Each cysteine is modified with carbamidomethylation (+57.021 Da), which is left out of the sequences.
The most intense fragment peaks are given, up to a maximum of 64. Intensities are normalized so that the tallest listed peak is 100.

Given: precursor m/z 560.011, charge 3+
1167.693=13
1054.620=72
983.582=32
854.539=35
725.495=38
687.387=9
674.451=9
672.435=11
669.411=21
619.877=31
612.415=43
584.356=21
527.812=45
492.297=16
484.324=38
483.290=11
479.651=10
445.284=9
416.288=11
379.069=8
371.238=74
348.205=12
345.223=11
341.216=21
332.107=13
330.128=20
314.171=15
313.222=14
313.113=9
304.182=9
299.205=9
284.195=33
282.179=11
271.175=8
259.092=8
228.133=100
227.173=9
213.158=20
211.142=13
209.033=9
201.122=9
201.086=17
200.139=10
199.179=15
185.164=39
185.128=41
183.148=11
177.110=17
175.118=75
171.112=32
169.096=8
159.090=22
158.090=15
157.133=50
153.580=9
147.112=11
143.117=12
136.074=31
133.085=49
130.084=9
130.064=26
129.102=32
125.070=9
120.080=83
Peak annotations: 175.118: y1+, 371.238: y3+, 484.324: y4+, 612.415: y5+, 725.495: y6+, 854.539: y7+, 983.582: y8+, 492.297: y8++, 1054.620: y9+, 527.812: y9++, 1167.693: y10+, 584.356: y10++, 619.877: y11++, 669.411: y12++, 228.133: b3+, 341.216: b4+, 158.090: y1-NH3+, 483.290: y8-H2O++, 200.139: a3+, 313.222: a4+, 143.117: GI-CO internal, 157.133: AI-CO internal, 171.112: GI internal, 183.148: IP-CO internal, 185.128: AI internal, 185.164: LV-CO internal, 199.179: IL-CO internal, 201.086: AE internal, 211.142: IP internal, 213.158: LV internal, 227.173: IL internal, 259.092: EE internal, 284.195: GIL internal, 314.171: IAE internal, 330.128: AEE internal
Proposed peptide: GGILVAIAEELKIPVR
Confidence in the match: confident
PTMs: none; Explained intensity: 69%; Backbone bonds with an ion: 12 of 15; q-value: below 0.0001; Protein match: Signal recognition particle receptor FtsY (ftsY, A0A0K2GIP2); Protein's organism: Nitrospira moscoviensis; Measured neutral mass: 1677.011 Da; Order taken from the database: G1-I3, P14-V15

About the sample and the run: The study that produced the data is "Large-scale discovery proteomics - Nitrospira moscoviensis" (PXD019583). Organism(s): Nitrospira moscoviensis. The sample: run type: fraction series; strain: M-1; genome: NZ_CP011801.1; material: cells; medium: NOB mineral salts medium with nitrite; setting: membrane bioreactor, steady state; extract: soluble protein fraction, high pH reversed-phase fractionated; fraction: high pH fraction 8. The digestion used trypsin. Spectra from Q Exactive.